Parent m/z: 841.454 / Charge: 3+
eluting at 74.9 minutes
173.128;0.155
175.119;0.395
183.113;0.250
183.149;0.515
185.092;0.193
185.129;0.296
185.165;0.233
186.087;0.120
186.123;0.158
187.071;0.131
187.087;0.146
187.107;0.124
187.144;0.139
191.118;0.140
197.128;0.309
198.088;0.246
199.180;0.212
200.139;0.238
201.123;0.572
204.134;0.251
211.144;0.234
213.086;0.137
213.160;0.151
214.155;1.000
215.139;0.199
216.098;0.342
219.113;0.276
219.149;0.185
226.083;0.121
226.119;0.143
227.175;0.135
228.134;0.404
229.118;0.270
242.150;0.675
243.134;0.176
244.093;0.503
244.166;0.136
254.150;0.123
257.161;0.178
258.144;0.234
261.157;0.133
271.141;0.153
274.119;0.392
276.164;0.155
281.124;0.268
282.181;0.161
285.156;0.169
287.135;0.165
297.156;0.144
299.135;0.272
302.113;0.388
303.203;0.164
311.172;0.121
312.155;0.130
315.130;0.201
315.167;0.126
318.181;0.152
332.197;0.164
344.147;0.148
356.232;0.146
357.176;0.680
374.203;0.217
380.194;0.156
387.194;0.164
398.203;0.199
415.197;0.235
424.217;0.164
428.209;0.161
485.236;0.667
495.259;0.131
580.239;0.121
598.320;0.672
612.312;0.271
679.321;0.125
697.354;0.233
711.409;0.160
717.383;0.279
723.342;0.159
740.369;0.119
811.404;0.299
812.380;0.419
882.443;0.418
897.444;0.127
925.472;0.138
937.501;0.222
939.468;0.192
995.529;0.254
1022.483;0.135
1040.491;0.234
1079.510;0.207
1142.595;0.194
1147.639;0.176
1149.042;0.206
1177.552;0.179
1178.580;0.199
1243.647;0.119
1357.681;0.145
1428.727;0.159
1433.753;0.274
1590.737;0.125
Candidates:
#1 (cam)-IADQLIVGGGIANTFIAAQGHDVGK (0.75)
#2 another sequence or form (0.25)
Explained peaks: 186.123 -> y2-18; 187.107 -> y2-17; 204.134 -> y2; 214.155 -> a2; 228.134 -> internal-GGI; 242.150 -> b2; 271.141 -> internal-AAQ; 285.156 -> internal-GGGI; 287.135 -> internal-ANT; 303.203 -> y3; 315.130 -> internal-ADQ; 332.197 -> internal-FIA; 357.176 -> b3; 485.236 -> b4; 598.320 -> b5; 612.312 -> y6; 711.409 -> b6; 723.342 -> y7-17; 740.369 -> y7; 811.404 -> y8; 882.443 -> y9; 995.529 -> y10; 1142.595 -> y11; 1147.639 -> b12-18; 1243.647 -> y12; 1357.681 -> y13; 1428.727 -> y14

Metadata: Taxonomy: Escherichia coli. The digest was prepared with trypsin. For these measurements the instrument was Q Exactive and fragmentation was done by HCD.